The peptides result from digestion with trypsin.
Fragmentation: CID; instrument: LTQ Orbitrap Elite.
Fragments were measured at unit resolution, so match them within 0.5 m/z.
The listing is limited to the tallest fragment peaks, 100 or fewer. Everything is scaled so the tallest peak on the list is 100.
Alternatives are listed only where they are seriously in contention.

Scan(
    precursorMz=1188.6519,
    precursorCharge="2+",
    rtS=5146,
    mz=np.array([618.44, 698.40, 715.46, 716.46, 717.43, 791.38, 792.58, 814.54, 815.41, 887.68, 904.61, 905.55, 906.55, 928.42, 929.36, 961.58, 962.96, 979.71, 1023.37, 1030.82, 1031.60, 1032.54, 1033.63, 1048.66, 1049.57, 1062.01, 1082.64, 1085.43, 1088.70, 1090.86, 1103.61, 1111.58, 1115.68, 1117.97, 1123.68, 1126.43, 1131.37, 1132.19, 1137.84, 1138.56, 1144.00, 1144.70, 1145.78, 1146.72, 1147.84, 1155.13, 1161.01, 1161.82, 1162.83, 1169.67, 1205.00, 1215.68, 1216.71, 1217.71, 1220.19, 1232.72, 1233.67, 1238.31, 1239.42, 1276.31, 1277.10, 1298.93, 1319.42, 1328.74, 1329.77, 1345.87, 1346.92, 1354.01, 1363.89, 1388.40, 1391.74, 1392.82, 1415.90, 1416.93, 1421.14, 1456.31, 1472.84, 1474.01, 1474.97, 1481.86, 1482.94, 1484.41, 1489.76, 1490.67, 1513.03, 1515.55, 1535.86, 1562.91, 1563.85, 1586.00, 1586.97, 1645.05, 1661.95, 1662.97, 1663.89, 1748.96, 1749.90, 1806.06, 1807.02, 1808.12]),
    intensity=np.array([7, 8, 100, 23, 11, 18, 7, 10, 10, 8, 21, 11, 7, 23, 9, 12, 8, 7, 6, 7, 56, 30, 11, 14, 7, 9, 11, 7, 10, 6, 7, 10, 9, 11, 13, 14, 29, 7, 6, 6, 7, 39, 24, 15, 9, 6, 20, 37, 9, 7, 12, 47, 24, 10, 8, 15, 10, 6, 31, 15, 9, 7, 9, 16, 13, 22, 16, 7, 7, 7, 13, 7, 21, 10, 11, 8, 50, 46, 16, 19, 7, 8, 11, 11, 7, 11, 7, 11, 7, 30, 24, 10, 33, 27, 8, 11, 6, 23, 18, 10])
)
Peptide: LSKELGYLGSLAICNVPGSSLVR
How sure: 99%
Modified residues: none
Chemical formula: C105H178N28O32S
Theoretical neutral mass: 2375.2883 Da
Explained intensity: 59%
Backbone bonds with an ion: 13 of 22
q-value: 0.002
Precursor neutral mass: 2375.289 Da
Annotation:
m/z 618.44: y6
m/z 715.46: y7
m/z 814.54: y8
m/z 1031.60: y10
m/z 1144.70: y11
m/z 1215.68: y12
m/z 1328.74: y13
m/z 1415.90: y14
m/z 1472.84: y15
m/z 1586.00: y16
m/z 1748.96: y17
m/z 1806.06: y18
m/z 1088.70: y21++
m/z 791.38: b7
m/z 904.61: b8
m/z 961.58: b9
m/z 1048.66: b10
m/z 1161.82: b11
m/z 1232.72: b12
m/z 1345.87: b13
m/z 1562.91: b15
m/z 1661.95: b16
m/z 716.46: y7 isotope
m/z 905.55: b8 isotope
m/z 1032.54: y10 isotope
m/z 1049.57: b10 isotope
m/z 1145.78: y11 isotope
m/z 1162.83: b11 isotope
m/z 1216.71: y12 isotope
m/z 1233.67: b12 isotope
m/z 1329.77: y13 isotope
m/z 1346.92: b13 isotope
m/z 1416.93: y14 isotope
m/z 1474.01: y15 isotope
m/z 1563.85: b15 isotope
m/z 1586.97: y16 isotope
m/z 1662.97: b16 isotope
m/z 1749.90: y17 isotope
m/z 1807.02: y18 isotope